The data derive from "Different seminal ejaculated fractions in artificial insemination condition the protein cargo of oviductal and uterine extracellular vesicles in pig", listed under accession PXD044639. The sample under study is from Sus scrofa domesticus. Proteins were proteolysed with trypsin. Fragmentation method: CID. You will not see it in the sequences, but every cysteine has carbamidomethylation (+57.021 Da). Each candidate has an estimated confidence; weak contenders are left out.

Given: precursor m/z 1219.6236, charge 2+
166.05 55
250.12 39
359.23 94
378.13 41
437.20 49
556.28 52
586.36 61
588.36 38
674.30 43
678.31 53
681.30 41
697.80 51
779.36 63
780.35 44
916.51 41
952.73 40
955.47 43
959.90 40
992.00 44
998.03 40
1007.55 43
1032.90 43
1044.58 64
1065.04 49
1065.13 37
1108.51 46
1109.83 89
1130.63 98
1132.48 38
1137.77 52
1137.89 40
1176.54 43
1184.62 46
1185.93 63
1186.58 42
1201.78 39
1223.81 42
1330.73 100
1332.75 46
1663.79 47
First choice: STFESQVSEISISQSEINLALR
Chance of being right: 0.60
Next best: none of these (0.40)
Peak annotations: y3 = 359.23; y5 = 586.36; y10 = 1130.63; y12 = 1330.73; b7 = 779.36; b10 = 1108.51